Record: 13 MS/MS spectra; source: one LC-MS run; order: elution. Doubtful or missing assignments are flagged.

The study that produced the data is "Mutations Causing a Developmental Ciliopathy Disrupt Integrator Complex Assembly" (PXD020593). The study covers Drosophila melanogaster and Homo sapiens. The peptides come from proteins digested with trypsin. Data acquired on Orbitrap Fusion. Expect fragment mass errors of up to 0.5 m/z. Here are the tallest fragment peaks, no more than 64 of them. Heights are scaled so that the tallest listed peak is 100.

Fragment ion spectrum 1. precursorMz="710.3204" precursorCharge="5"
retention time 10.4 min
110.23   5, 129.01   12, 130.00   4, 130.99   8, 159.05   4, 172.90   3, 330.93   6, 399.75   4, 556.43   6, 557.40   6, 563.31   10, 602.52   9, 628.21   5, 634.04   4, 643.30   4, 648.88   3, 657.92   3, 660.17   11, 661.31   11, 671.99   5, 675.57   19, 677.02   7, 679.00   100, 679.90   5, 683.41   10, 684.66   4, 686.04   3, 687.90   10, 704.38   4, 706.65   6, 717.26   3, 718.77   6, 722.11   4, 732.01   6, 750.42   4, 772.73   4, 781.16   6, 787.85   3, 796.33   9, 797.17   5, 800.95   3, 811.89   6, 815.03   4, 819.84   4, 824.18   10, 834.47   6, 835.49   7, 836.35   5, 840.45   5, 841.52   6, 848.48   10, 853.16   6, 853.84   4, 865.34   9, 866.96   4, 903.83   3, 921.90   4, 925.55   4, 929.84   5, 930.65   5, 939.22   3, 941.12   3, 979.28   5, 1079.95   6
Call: GTPGSGSSQSNGHNSGAN(deam)GSTGSSVHLAGAGAHPSNTNK [weak, 40%]; GTPGSGSSQSN(deam)GHNSGANGSTGSSVHLAGAGAHPSNTNK [very weak, 35%]; GTPGSGSSQSNGHN(deam)SGANGSTGSSVHLAGAGAHPSNTNK [very weak, 5%]
Neutral mass: 3546.566 Da
Assigned peaks, assuming the first: {"129.01": "y1-18", "660.17": "y6", "687.90": "y14^2", "563.31": "y5", "159.05": "b2", "643.30": "y6-17", "925.55": "y9"}

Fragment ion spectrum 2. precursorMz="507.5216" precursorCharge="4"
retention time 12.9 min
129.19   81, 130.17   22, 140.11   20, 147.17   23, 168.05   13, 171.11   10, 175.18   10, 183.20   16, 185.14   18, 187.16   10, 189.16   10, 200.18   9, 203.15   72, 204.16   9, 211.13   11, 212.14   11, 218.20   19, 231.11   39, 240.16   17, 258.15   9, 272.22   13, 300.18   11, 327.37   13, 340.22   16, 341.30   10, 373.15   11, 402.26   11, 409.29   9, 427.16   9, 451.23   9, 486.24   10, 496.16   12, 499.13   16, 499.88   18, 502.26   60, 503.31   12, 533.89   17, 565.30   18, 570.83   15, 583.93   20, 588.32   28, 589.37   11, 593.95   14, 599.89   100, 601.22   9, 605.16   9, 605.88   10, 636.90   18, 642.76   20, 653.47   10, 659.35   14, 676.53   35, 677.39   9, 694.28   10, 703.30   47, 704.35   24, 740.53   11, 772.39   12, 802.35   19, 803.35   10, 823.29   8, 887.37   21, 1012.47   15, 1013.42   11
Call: TESTEKPNKPLVN(deam)GEAIAK [very strong, 98%]
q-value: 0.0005 | Neutral mass: 2026.057 Da
Assigned peaks: {"599.89": "y17^3", "129.19": "y1-18", "203.15": "a2", "703.30": "y7", "231.11": "b2", "676.53": "y13^2", "588.32": "y6", "704.35": "y7 iso1", "147.17": "y1", "887.37": "b8", "802.35": "y8", "218.20": "y2", "1012.47": "y10", "570.83": "y11^2 or y16^3", "659.35": "b6-17", "1013.42": "y10 iso1", "589.37": "y6 iso1", "402.26": "y4", "300.18": "b3-18", "803.35": "y8 iso1", "200.18": "y2-18"}

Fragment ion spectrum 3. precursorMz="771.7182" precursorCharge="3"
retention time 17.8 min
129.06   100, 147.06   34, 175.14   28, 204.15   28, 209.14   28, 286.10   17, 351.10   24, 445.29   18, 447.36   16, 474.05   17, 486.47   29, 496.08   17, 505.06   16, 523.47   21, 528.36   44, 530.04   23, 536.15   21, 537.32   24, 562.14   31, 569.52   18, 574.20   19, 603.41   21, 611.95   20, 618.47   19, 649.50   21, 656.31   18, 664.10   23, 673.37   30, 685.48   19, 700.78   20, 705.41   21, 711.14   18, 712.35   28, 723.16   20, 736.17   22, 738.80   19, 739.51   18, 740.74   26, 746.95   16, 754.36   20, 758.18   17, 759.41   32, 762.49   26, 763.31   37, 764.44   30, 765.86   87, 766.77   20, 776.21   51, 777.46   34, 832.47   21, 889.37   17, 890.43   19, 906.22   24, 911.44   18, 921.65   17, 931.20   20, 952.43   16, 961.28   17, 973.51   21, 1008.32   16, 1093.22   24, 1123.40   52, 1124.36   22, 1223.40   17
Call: KTC(cam)TTLALTTVDN(deam)NDKANFGK [moderate, 65%]; KTC(cam)TTLALTTVDNN(deam)DKANFGK [very weak, 25%]; KTC(cam)TTLALTTVDNNDKAN(deam)FGK [very weak, 10%]
Neutral mass: 2312.133 Da
Assigned peaks, assuming the first: {"129.06": "y1-18", "765.86": "precursor-18^3", "1123.40": "y10", "776.21": "b7", "147.06": "y1", "562.14": "y10^2", "204.15": "y2", "537.32": "b10-18^2 or y15^3", "351.10": "y3", "1093.22": "y20^2", "664.10": "y6", "1124.36": "y10 iso1", "705.41": "b6", "536.15": "y5", "723.16": "b20^3 or y20-18^3", "611.95": "y11^2", "574.20": "b5-18", "445.29": "b8^2", "711.14": "b13^2", "889.37": "b8 or b16^2", "474.05": "b4-17", "1008.32": "y9"}

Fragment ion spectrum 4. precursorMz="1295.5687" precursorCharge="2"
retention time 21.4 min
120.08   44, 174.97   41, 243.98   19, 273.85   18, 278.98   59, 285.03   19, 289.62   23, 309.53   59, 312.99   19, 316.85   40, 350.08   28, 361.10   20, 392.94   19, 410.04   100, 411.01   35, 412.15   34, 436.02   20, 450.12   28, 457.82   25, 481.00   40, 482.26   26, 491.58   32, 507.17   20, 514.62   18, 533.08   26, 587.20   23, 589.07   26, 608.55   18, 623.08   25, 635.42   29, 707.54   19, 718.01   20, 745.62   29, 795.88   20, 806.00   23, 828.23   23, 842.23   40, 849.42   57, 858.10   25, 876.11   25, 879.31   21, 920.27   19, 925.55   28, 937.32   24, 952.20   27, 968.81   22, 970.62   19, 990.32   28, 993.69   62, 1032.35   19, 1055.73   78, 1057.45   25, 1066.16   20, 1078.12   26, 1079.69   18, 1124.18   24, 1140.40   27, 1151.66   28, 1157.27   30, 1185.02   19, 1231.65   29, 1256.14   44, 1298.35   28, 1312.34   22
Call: M(ox)MMAPASSAPGADGSSTSGATVTGFQR isolated at M+1 [weak, 55%]; MM(ox)MAPASSAPGADGSSTSGATVTGFQR isolated at M+1 [very weak, 30%]; MMM(ox)APASSAPGADGSSTSGATVTGFQR isolated at M+1 [very weak, 5%]
Neutral mass: 2589.123 Da (M+1 peak)
Assigned peaks, assuming the first: {"410.04": "b3", "278.98": "b2", "174.97": "y1", "481.00": "b4", "411.01": "b3 iso1", "450.12": "y3", "879.31": "y8", "507.17": "y4", "285.03": "y2-18"}

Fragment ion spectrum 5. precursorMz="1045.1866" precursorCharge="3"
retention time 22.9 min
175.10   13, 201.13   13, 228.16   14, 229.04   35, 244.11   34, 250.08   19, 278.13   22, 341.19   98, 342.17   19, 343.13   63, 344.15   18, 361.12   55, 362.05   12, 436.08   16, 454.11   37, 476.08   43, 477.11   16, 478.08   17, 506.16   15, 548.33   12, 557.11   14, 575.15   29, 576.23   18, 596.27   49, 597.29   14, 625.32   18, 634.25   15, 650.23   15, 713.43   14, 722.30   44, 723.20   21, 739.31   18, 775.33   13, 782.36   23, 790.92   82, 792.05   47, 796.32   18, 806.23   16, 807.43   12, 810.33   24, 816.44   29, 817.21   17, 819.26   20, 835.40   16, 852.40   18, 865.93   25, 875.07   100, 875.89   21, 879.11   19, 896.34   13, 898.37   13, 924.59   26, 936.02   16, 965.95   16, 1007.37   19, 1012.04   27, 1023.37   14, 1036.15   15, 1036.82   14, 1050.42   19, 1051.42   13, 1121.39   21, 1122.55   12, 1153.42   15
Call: EPSGTPVAASSEATVPAPGSASSSNSPLPGTPPK isolated at M+1 [strong, 90%]
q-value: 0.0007 | Neutral mass: 3132.538 Da (M+1 peak)
Assigned peaks: {"875.07": "y19^2", "341.19": "y3", "790.92": "y17^2", "596.27": "y6", "454.11": "b5-18", "244.11": "y2", "924.59": "y20^2", "810.33": "b9", "250.08": "y5^2", "1007.37": "y10", "739.31": "b8", "806.23": "y8", "650.23": "b7-18", "597.29": "y6 iso1"}

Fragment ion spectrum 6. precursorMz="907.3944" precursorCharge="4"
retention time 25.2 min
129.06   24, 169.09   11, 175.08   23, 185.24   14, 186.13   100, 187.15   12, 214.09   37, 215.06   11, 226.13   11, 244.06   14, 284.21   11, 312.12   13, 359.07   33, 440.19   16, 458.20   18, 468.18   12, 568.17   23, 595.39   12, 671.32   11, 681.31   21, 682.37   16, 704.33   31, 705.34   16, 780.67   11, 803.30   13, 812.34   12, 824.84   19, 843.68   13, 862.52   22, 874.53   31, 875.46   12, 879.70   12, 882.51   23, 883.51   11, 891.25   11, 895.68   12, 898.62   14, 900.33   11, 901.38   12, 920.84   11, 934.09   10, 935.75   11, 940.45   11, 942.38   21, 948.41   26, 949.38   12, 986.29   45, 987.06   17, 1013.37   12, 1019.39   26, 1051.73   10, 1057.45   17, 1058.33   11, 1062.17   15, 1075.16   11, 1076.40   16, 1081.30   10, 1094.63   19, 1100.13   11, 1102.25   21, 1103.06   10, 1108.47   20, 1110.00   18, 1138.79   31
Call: NVDQDVLEEGN(deam)GHGDAVIDGDDYEEQMLQQHR [moderate, 80%]
Neutral mass: 3625.548 Da
Assigned peaks: {"186.13": "a2", "986.29": "y26^3", "214.09": "b2", "1138.79": "y30^3", "1019.39": "y27^3", "882.51": "y14^2", "568.17": "y4", "175.08": "y1", "862.52": "y23^3", "681.31": "y5", "824.84": "y13^2", "1110.00": "y19^2", "1076.40": "b21^2", "440.19": "y3", "312.12": "y2", "812.34": "y6", "671.32": "b6", "940.45": "y7", "1081.30": "y18^2 or b10-18"}

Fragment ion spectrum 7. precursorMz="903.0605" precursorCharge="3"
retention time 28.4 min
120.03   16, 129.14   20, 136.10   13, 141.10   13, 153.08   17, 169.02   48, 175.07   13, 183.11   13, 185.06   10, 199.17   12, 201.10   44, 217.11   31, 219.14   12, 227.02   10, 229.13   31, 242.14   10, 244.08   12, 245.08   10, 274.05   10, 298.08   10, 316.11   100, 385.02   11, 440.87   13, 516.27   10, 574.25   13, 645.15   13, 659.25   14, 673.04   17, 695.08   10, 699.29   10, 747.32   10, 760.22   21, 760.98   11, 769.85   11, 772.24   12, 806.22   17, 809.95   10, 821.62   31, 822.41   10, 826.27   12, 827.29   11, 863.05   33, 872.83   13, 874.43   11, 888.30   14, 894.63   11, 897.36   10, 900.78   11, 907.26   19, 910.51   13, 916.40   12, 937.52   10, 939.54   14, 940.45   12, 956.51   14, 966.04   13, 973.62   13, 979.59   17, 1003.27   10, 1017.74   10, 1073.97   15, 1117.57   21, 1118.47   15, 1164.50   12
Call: MLPMSSIQNDFYDQEFSTHMER isolated at M+1 [moderate, 70%]; MLPM(ox)ASIQNDFYDQEFSTHMER isolated at M+1 [very weak, 15%]
Neutral mass: 2706.160 Da (M+1 peak)
Assigned peaks, assuming the first: {"217.11": "a2", "821.62": "y20^3", "1117.57": "y18^2", "760.22": "y6 or b7", "907.26": "y7", "673.04": "y5", "120.03": "F immonium", "1073.97": "y17^2", "888.30": "b8", "175.07": "y1", "136.10": "Y immonium", "772.24": "b13^2", "1164.50": "y9", "900.78": "b15^2 or y14-18^2", "227.02": "b2-18"}

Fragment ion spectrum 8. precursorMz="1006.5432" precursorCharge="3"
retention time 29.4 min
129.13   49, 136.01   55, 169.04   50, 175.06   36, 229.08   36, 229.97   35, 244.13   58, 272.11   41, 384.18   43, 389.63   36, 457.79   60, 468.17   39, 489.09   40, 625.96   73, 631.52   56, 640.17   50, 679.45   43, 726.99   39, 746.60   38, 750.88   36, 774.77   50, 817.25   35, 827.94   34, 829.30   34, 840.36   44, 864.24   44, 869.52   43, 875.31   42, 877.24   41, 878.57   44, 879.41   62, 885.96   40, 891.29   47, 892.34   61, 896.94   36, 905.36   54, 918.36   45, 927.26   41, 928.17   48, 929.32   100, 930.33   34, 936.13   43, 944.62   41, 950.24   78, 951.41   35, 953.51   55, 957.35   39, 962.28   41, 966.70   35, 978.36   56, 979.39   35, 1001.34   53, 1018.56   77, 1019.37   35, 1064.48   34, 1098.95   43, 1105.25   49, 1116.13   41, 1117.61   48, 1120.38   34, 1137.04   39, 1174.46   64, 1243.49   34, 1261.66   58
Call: LNRPPEAISPVSPLGN(deam)GTVVLEEQTLSAK [moderate, 70%]
Neutral mass: 3016.608 Da
Assigned peaks: {"1018.56": "y9", "1174.46": "b11", "879.41": "y17^2", "1261.66": "b12", "631.52": "b12^2", "978.36": "b9", "905.36": "y8", "1117.61": "y10", "891.29": "b8", "384.18": "b3", "389.63": "b7^2", "979.39": "b9 iso1", "1019.37": "y9 iso1", "1120.38": "y22^2", "1064.48": "y21^2"}

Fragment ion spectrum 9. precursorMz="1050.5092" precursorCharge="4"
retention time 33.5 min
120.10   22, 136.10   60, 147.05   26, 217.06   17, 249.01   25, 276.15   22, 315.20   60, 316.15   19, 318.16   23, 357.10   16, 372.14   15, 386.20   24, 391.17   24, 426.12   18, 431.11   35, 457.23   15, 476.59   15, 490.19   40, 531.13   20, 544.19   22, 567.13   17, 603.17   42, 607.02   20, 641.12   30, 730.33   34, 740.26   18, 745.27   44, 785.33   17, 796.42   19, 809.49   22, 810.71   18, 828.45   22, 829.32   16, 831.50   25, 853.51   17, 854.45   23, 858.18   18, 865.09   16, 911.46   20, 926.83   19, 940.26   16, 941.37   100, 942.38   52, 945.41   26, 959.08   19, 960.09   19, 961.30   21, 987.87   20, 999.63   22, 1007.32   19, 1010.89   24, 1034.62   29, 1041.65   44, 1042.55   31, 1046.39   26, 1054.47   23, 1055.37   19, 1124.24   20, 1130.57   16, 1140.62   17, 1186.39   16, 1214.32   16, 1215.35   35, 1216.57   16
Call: KLLASGAPAPTGPFQYESFHVFDWDAYLEETGSEAAPAK isolated at M+1 [strong, 90%]
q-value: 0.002 | Neutral mass: 4198.008 Da (M+1 peak)
Assigned peaks: {"136.10": "Y immonium", "315.20": "y3", "730.33": "y8", "147.05": "y1", "945.41": "b26^3", "831.50": "y9", "386.20": "y4", "120.10": "F immonium", "809.49": "b9", "426.12": "b4", "865.09": "b17^2", "457.23": "y5"}

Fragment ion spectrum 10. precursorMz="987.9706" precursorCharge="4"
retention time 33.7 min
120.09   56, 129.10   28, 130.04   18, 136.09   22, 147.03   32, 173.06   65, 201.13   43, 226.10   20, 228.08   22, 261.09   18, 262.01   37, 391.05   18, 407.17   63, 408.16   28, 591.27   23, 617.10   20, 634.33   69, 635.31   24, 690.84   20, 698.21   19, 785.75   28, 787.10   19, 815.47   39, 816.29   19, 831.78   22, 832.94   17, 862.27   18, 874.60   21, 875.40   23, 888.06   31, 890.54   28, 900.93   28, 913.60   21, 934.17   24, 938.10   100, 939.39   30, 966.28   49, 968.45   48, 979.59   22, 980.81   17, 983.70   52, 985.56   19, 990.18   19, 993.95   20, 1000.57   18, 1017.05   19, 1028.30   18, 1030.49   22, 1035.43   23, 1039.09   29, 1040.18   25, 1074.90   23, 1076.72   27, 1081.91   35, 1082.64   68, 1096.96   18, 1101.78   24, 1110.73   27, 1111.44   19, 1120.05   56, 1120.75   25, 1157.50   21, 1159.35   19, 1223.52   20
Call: SLFNEIETLYDERHDQEDDAMEPFGPHLVLPYK isolated at M+1 [very strong, 98%]
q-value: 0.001 | Neutral mass: 3947.853 Da (M+1 peak)
Assigned peaks: {"634.33": "y11^2", "173.06": "a2", "407.17": "y3", "1120.05": "y28^3", "120.09": "F immonium", "966.28": "y8", "201.13": "b2", "147.03": "y1", "129.10": "y1-18", "1110.73": "b28^3", "591.27": "b5", "136.09": "Y immonium", "1030.49": "b9-17", "979.59": "y17^2", "874.60": "b14^2", "913.60": "y23^3"}

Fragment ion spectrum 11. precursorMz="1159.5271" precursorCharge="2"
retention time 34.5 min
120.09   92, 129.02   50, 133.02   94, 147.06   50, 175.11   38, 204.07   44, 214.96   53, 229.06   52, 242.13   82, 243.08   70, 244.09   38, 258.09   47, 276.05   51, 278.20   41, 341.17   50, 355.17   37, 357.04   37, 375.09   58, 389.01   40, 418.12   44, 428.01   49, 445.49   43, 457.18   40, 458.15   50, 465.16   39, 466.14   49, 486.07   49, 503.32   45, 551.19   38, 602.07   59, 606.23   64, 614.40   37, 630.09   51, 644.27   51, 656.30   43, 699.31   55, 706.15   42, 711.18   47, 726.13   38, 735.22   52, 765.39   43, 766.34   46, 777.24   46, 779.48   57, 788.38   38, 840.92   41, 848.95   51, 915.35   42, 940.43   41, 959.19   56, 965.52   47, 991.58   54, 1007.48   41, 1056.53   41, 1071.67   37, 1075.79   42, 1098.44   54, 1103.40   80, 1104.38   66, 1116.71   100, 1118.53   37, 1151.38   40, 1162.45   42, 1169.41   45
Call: FQN(deam)GSLLGDADFSMVESTVDGK [weak, 50%]
Neutral mass: 2317.040 Da
Assigned peaks: {"606.23": "y6", "779.48": "y15^2", "735.22": "y7", "276.05": "b2", "129.02": "y1-18", "147.06": "y1", "965.52": "y9", "258.09": "b2-18", "418.12": "y4", "204.07": "y2", "915.35": "b9-18"}

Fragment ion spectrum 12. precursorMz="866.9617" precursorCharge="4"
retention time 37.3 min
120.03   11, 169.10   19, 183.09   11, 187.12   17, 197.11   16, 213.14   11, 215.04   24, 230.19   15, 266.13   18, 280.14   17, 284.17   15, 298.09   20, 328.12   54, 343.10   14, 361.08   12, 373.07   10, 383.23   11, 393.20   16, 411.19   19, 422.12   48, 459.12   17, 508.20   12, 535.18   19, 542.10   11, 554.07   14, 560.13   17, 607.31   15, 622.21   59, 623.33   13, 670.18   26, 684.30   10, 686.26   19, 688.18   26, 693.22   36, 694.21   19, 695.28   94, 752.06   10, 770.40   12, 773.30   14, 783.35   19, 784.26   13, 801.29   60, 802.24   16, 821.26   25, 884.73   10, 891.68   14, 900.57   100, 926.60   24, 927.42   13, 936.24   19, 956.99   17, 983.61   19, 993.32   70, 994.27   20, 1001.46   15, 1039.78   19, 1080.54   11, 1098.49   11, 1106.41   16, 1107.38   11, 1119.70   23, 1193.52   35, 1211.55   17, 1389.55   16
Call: KLGGQNTAPFLVC(cam)LLPMHEQIDPMSALEILK isolated at M+1 [moderate, 65%]
Neutral mass: 3463.818 Da (M+1 peak)
Assigned peaks: {"926.60": "y16^2", "1119.70": "y19^2", "686.26": "y6", "1039.78": "y18^2", "187.12": "y3^2", "1389.55": "b25^2", "1001.46": "y9", "773.30": "y7", "770.40": "b8", "1098.49": "y10-18", "120.03": "F immonium"}

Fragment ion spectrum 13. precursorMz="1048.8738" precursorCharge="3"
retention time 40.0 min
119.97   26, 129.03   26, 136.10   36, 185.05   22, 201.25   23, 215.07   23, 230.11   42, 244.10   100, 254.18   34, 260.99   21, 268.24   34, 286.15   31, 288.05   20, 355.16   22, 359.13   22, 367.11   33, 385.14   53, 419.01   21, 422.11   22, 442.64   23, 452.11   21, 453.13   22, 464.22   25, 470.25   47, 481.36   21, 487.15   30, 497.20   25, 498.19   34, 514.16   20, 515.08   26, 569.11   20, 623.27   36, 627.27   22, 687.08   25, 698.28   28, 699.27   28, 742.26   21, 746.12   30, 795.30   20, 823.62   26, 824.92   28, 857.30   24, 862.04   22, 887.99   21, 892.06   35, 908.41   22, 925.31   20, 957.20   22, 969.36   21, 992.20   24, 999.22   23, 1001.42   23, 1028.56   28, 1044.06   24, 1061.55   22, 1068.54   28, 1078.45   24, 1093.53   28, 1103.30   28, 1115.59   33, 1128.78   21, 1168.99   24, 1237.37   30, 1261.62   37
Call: IATVLFYMSDVEQGGATVFTSLHTALFPK isolated at M+1 [strong, 85%]
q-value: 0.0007 | Neutral mass: 3143.600 Da (M+1 peak)
Assigned peaks: {"244.10": "y2", "385.14": "b4", "470.25": "a5 or b8^2", "1261.62": "y11", "136.10": "Y immonium", "498.19": "b5", "367.11": "b4-18", "286.15": "b3", "1103.30": "y21^2", "129.03": "y1-18", "119.97": "F immonium", "1168.99": "y22^2", "627.27": "b6-18", "185.05": "b2", "887.99": "y17^2", "795.30": "y15^2 or y7-18"}